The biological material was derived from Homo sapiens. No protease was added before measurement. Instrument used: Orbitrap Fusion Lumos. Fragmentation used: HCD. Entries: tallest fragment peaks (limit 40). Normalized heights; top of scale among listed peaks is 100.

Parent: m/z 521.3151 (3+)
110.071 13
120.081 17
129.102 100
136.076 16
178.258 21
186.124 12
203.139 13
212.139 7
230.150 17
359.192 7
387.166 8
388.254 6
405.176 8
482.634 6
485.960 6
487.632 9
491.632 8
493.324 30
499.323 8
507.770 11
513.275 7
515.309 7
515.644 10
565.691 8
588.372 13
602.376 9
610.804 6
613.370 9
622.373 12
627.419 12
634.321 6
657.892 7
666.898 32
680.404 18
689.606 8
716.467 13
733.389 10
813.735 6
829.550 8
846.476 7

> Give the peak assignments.
m/z 203.139: y2
m/z 388.254: y4
m/z 588.372: y6
m/z 716.467: y7
m/z 829.550: y8
m/z 602.376: y11++
m/z 666.898: y12++
m/z 487.632: y13+++
m/z 230.150: b2
m/z 359.192: b3
m/z 634.321: b5
m/z 733.389: b6
m/z 846.476: b7
m/z 680.404: b12++
m/z 657.892: y12-H2O++
m/z 212.139: b2-H2O
m/z 515.309: precursor-H2O+++
m/z 515.644: precursor-NH3+++
m/z 387.166: int(EFQ-H2O)
m/z 405.176: int(EFQ)
m/z 120.081: Imm-F

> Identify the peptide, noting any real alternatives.
TKEFQVLKSLGKLA (99%)